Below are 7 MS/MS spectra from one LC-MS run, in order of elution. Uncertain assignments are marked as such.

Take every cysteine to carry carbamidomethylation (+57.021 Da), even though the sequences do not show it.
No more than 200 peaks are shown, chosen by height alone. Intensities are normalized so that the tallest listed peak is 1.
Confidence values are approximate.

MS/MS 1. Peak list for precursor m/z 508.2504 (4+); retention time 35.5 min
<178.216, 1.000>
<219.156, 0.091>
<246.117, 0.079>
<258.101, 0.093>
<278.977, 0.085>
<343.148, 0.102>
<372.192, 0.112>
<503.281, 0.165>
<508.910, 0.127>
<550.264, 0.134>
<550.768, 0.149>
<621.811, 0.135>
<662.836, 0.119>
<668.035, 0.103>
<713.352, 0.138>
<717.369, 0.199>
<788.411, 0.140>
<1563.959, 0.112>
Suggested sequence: NEKEQK[GG]NQEADVQEVK
How sure: 0.60
Also possible: NEK[GG]EQKNQEADVQEVK (0.30)
Annotation, taking the likeliest candidate: [(372.192, "b3"), (503.281, "y4"), (717.369, "y6"), (788.411, "y7")]

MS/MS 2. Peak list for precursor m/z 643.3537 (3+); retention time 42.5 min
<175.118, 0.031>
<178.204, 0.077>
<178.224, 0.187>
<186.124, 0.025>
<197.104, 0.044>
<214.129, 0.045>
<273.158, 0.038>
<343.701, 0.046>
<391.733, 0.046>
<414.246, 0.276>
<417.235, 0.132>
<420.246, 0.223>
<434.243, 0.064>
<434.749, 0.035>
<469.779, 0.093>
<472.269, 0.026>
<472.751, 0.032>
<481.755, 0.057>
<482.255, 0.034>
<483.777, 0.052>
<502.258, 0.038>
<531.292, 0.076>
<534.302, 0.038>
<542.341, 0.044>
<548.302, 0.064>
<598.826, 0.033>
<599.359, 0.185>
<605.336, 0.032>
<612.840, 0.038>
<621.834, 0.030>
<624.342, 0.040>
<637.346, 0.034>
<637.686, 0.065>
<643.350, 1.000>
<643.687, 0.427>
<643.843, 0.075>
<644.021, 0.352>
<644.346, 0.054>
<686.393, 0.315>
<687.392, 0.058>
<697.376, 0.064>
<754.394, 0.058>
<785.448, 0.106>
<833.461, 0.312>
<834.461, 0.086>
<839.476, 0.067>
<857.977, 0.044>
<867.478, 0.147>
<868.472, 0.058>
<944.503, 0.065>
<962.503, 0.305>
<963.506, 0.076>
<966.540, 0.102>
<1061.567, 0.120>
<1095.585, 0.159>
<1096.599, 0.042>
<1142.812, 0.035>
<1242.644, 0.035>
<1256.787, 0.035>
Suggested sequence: GRPSGK[GG]GIVEFSGKPAAR
How sure: 0.99
Annotation: [(175.118, "y1"), (186.124, "internal-GK"), (197.104, "b2-NH3"), (214.129, "b2"), (273.158, "internal-SGK"), (343.701, "y7++"), (414.246, "y4"), (417.235, "y8++"), (434.243, "b8++"), (434.749, "b8++ iso1"), (472.751, "y9-H2O++"), (481.755, "y9++"), (482.255, "y9++ iso1"), (483.777, "b9++"), (531.292, "y10++"), (542.341, "y5"), (548.302, "b10++"), (599.359, "y6"), (621.834, "b11++"), (624.342, "y17+++"), (637.346, "precursor-H2O+++"), (637.686, "precursor-NH3+++"), (643.350, "precursor+++"), (643.687, "precursor+++ iso1"), (644.021, "precursor+++ iso2"), (686.393, "y7"), (687.392, "y7 iso1"), (697.376, "b6"), (754.394, "b7"), (833.461, "y8"), (834.461, "y8 iso1"), (857.977, "y16++"), (867.478, "b8"), (944.503, "y9-H2O"), (962.503, "y9"), (963.506, "y9 iso1"), (966.540, "b9"), (1061.567, "y10"), (1095.585, "b10"), (1242.644, "b11")]

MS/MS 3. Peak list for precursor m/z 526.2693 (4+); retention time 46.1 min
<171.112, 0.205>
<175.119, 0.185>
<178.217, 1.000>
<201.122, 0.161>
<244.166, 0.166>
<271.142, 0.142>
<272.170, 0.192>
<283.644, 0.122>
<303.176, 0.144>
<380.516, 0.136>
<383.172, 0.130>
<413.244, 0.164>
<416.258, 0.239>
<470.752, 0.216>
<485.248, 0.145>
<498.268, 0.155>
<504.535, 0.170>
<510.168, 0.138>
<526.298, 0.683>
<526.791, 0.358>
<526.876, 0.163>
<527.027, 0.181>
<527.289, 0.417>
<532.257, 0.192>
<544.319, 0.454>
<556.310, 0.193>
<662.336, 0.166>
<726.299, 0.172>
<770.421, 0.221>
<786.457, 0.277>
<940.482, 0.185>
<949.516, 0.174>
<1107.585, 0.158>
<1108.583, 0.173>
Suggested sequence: VAAQCSHAAVSAYK[GG]QIQR
How sure: 0.90
Annotation: [(171.112, "b2"), (175.119, "y1"), (303.176, "y2"), (416.258, "y3"), (544.319, "y4"), (786.457, "y5"), (949.516, "y6"), (1107.585, "y8"), (1108.583, "y8 iso1")]

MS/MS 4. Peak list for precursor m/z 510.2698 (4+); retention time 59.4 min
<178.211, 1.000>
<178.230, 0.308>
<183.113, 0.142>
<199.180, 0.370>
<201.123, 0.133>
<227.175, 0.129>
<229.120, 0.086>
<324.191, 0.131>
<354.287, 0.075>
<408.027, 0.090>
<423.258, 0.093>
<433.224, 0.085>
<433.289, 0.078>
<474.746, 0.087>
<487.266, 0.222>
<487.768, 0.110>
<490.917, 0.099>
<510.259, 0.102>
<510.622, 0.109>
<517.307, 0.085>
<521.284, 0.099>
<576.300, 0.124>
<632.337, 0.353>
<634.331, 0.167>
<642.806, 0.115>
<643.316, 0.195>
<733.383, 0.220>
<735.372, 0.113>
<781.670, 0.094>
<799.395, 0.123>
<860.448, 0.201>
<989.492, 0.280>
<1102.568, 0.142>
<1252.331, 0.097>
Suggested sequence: EVIVAK[GG]DEVAHTLTENR
How sure: 0.90
Annotation: [(201.123, "a2"), (229.120, "b2"), (324.191, "b3-H2O"), (423.258, "b4-H2O"), (576.300, "b10-NH3++"), (632.337, "y5"), (642.806, "y11++"), (733.383, "y6"), (799.395, "y13++")]

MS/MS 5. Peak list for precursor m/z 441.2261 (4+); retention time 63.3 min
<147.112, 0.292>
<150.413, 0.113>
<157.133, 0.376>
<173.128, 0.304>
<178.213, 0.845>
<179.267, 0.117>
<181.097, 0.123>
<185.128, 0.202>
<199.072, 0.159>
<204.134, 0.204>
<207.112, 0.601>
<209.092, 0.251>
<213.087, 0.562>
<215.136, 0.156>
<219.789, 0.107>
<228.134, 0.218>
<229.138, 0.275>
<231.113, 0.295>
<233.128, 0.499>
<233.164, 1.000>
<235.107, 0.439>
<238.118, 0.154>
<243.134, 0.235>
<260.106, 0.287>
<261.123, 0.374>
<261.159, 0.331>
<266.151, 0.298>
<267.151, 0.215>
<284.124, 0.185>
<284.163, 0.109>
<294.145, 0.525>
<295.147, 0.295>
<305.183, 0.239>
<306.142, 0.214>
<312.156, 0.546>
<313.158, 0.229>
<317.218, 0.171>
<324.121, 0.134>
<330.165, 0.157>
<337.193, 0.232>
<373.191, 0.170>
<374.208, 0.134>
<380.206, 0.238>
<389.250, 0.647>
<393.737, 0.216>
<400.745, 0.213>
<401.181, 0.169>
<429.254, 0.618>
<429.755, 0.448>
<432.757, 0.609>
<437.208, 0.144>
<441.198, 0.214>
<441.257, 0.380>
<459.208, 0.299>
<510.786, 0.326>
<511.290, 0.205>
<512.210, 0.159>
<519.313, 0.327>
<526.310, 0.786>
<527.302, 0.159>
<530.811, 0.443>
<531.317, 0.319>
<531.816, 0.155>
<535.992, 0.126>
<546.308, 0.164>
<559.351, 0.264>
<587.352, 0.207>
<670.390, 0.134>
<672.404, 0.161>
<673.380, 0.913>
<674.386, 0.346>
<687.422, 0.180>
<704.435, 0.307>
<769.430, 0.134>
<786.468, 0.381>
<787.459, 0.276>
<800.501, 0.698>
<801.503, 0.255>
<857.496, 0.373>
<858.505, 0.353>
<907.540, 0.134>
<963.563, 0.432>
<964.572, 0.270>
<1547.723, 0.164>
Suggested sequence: ESLEPDAYALFHK[GG]K
How sure: 0.95
Annotation: [(147.112, "y1"), (199.072, "b2-H2O"), (284.124, "internal-PDA"), (306.142, "internal-AYA"), (312.156, "b3-H2O"), (313.158, "b3-H2O iso1"), (330.165, "b3"), (337.193, "y4++"), (389.250, "y2"), (393.737, "y5++"), (429.254, "y6++"), (429.755, "y6++ iso1"), (459.208, "b4"), (510.786, "y7++"), (511.290, "y7++ iso1"), (526.310, "y3"), (546.308, "y8++"), (673.380, "y4"), (674.386, "y4 iso1"), (769.430, "y5-NH3"), (786.468, "y5"), (857.496, "y6"), (858.505, "y6 iso1")]

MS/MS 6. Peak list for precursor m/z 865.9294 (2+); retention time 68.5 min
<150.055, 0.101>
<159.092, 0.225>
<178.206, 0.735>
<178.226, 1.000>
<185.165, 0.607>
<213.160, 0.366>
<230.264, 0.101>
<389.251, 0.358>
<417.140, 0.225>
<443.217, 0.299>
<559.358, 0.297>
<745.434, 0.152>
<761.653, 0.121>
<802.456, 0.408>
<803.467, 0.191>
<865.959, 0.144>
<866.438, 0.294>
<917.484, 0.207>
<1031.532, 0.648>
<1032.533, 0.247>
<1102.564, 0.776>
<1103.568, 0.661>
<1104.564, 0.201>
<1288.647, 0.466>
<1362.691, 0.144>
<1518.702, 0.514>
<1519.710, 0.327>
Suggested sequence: IVDDWANDGWGLK[GG]K
How sure: 0.90
Also possible: IVDDWANDGWGLKK[GG] (0.10)
Annotation, taking the likeliest candidate: [(159.092, "imm W"), (185.165, "a2"), (213.160, "b2"), (389.251, "y2"), (417.140, "internal-DDW"), (443.217, "b4"), (559.358, "y4"), (745.434, "y5"), (802.456, "y6"), (803.467, "y6 iso1"), (917.484, "y7"), (1031.532, "y8"), (1032.533, "y8 iso1"), (1102.564, "y9"), (1103.568, "y9 iso1"), (1104.564, "y9 iso2"), (1288.647, "y10"), (1518.702, "y12"), (1519.710, "y12 iso1")]

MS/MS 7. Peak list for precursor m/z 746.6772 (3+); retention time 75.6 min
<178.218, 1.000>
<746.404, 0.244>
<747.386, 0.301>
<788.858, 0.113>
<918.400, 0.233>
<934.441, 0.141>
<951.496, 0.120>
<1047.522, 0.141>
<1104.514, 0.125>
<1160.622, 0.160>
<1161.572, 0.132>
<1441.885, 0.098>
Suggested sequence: GFLTERDDILCPDCGK[GG]DI
How sure: 0.60
Also possible: something else (0.40)
Annotation: [(918.400, "y7"), (934.441, "b8"), (1047.522, "b9")]

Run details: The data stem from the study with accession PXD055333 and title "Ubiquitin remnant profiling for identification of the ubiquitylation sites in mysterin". The sample was prepared from Homo sapiens. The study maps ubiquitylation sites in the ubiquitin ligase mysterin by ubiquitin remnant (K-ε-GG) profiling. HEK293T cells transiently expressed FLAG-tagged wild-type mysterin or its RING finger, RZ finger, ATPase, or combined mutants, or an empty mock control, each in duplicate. Recorded for this sample: strain: HEK293T; material: cells; genotype: mysterin RZ finger mutant (H4509A) overexpression; extract: K-ε-GG ubiquitin remnant peptide enrichment. Protease used: trypsin. Instrument: Orbitrap Fusion Lumos; fragmentation: HCD.